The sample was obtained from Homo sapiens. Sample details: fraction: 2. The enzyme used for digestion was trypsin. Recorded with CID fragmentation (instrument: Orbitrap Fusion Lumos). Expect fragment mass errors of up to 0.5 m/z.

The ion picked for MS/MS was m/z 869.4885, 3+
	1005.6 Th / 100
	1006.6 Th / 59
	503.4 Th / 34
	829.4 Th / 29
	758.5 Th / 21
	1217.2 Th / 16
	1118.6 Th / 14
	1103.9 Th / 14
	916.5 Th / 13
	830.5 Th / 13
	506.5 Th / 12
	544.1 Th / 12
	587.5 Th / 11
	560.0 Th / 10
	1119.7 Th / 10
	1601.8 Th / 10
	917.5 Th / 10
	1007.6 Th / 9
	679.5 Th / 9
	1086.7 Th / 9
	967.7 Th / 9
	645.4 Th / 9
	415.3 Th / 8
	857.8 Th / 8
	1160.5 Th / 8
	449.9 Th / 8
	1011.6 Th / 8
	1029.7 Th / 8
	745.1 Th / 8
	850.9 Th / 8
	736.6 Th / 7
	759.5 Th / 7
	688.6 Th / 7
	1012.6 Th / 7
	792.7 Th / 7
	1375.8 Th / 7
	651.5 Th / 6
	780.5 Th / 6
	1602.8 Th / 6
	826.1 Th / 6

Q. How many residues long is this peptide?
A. Residues: 22.

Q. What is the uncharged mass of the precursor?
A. Computed: 2605.444 Da. Method: (m/z − 1.00728) × 3.

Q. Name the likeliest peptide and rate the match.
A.
#1 (+229.16)-ALC(+57.02)AIASLGSSDLLPQEHILLR (99%)

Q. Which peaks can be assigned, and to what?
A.
| m/z | ion |
|---|---|
| 415.3 | b6^2 |
| 449.9 | y11^3 |
| 503.4 | y8^2 |
| 544.1 | b9^2 |
| 560.0 | y9^2 |
| 587.5 | b10^2 or y16-18^3 |
| 645.4 | b4 |
| 651.5 | y5 |
| 679.5 | b12-18^2 |
| 688.6 | b12^2 |
| 745.1 | b13^2 |
| 758.5 | b5 |
| 759.5 | b5 13C |
| 780.5 | y6 |
| 792.7 | b14-18^2 |
| 829.4 | b6 |
| 830.5 | b6 13C |
| 916.5 | b7 |
| 917.5 | b7 13C |
| 1005.6 | y8 |
| 1006.6 | y8 13C |
| 1011.6 | b8-18 |
| 1029.7 | b8 |
| 1086.7 | b9 |
| 1103.9 | b19^2 |
| 1118.6 | y9 |
| 1119.7 | y9 13C |
| 1160.5 | b20^2 |
| 1375.8 | b12 |
| 1601.8 | b14 |
| 1602.8 | b14 13C |

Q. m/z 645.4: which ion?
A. At m/z 645.4 the ion is b4, which denotes the first 4 residues (ALCA), charge 1+.